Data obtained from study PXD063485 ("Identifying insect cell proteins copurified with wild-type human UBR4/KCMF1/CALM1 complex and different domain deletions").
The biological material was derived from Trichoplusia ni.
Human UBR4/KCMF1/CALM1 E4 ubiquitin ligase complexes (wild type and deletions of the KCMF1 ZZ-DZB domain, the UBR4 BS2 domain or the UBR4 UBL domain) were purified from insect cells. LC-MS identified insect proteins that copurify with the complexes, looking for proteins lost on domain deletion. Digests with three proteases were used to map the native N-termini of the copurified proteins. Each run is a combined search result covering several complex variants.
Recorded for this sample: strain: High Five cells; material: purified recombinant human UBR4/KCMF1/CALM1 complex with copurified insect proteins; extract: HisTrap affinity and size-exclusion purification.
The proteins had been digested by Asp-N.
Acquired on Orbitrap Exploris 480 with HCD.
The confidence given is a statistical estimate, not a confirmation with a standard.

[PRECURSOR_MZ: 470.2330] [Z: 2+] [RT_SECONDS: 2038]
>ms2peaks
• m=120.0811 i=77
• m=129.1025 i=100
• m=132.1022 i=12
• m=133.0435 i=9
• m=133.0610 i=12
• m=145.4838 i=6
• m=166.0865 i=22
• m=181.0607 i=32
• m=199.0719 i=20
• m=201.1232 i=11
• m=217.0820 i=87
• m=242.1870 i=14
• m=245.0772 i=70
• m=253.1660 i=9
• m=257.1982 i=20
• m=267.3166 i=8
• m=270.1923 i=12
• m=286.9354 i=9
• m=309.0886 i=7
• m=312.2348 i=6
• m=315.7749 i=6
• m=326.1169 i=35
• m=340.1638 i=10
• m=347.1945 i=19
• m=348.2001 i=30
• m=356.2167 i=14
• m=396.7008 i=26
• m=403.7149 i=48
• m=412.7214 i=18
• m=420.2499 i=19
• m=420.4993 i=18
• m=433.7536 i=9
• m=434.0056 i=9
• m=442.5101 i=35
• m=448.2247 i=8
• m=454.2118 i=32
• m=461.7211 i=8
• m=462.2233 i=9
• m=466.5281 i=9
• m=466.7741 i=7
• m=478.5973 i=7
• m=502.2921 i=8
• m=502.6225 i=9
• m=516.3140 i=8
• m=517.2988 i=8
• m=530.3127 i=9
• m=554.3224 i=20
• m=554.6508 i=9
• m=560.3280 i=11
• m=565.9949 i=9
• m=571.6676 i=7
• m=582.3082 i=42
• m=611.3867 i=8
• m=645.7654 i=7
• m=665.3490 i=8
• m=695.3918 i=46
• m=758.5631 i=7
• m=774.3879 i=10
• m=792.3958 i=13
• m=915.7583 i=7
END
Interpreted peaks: 166.0865 -> y1 | 326.1169 -> y2 | 454.2118 -> y3 | 582.3082 -> y4 | 695.3918 -> y5 | 348.2001 -> y5(2+) | 412.7214 -> y6(2+) | 245.0772 -> b2 | 774.3879 -> b6 | 403.7149 -> y6-H2O(2+) | 217.0820 -> a2 | 461.7211 -> prec-NH3(2+) | 242.1870 -> int LK | 257.1982 -> int KK | 530.3127 -> int LKKC[+57.0215] | 120.0811 -> Imm-F | 133.0435 -> Imm-C(cam) | 462.2233 -> prec-NH3(2+) 13C
Proposed peptide: DELKKC[+57.0215]F
Est. probability: 0.99
PTMs: carbamidomethylation on C6; Calculated mass: 938.4532 Da; Matched intensity: 50%; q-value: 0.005; Source protein: Hsp90 co-chaperone Cdc37 (LOC113499391, A0A7E5W5A9); Protein positions: 301-307; Order not shown by the fragments: none